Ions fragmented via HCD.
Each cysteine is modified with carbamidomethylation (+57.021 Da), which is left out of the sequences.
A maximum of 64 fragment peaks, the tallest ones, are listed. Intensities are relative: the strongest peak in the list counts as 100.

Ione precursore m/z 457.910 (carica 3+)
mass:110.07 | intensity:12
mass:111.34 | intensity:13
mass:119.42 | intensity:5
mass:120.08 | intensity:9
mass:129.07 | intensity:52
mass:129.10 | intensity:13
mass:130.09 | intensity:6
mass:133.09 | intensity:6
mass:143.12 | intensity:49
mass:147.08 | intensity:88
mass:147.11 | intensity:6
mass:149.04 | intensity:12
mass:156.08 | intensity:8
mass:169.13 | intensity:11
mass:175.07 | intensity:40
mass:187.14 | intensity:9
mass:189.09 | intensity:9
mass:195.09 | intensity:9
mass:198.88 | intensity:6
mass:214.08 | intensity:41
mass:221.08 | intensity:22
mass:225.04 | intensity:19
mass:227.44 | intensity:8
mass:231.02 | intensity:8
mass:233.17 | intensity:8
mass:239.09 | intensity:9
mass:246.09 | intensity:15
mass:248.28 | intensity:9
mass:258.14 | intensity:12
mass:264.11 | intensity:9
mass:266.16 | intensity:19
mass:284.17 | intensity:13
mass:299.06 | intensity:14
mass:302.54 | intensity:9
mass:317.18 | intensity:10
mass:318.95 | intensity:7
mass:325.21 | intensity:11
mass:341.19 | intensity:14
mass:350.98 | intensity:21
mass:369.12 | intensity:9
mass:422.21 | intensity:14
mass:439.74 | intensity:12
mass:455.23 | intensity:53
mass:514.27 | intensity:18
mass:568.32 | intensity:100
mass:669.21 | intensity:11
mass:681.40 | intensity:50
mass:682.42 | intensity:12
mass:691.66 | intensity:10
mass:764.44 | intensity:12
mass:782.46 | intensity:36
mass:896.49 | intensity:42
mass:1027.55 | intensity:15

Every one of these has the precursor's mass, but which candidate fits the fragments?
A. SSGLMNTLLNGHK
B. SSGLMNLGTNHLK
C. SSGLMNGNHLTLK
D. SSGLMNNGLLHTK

SSGLMNTLLNGHK, listed as A. Per candidate, the matched b and y ions number 11 for A, 6 for B, 6 for C and 6 for D.

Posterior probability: 90%
What each peak is:
mz,ion
147.11,y1
284.17,y2
341.19,y3
455.23,y4
568.32,y5
681.40,y6
782.46,y7
896.49,y8
1027.55,y9
514.27,y9++
175.07,b2
129.10,y1-H2O
130.09,y1-NH3
266.16,y2-H2O
764.44,y7-H2O
439.74,y8-H2O++
214.08,b3-H2O
147.08,a2
195.09,internal GH
246.09,internal MN
258.14,internal SGL
422.21,internal LNGH
110.07,immonium H